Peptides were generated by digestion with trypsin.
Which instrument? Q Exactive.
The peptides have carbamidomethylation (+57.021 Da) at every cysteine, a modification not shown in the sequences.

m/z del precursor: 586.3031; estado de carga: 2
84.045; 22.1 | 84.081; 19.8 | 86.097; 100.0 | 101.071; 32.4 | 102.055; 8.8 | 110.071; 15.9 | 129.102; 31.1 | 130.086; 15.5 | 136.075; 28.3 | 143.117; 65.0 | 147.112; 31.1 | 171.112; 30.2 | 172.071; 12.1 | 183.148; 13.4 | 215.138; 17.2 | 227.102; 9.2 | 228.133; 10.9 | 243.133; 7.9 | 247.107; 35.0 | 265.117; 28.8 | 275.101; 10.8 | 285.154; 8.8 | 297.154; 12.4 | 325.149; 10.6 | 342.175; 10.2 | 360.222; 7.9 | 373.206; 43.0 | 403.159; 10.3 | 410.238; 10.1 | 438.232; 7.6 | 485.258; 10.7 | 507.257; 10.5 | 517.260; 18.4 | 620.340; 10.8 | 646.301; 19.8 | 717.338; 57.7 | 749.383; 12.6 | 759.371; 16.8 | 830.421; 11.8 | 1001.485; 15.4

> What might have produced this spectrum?
#1 GLGNIAEGSPEK, 0.99

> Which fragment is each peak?
86.10: imm(L/I) | 143.12: a2+ | 717.34: y7+ | 373.21: y3+ | 147.11: y1+ | 129.10: y1-H2O+ | 171.11: b2+ | 84.05: imm(E-H2O) | 84.08: imm(K-NH3) | 646.30: y6+ | 517.26: y5+ | 130.09: y1-NH3+ | 1001.49: y10+ | 172.07: internal GN | 830.42: y8+ | 228.13: b3+ | 325.15: b4-NH3+ | 342.18: b4+ | 227.10: internal PE | 102.06: imm(E) | 285.15: internal LGN | 438.23: b5-NH3+

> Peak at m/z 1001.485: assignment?
mz=1001.485; ion=y10+; description=the last 10 residues (GNIAEGSPEK), charge 1+

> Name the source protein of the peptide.
Maestro heat-like repeat family member 1 (mroh1, A0A671WT89), residues 1386 to 1397.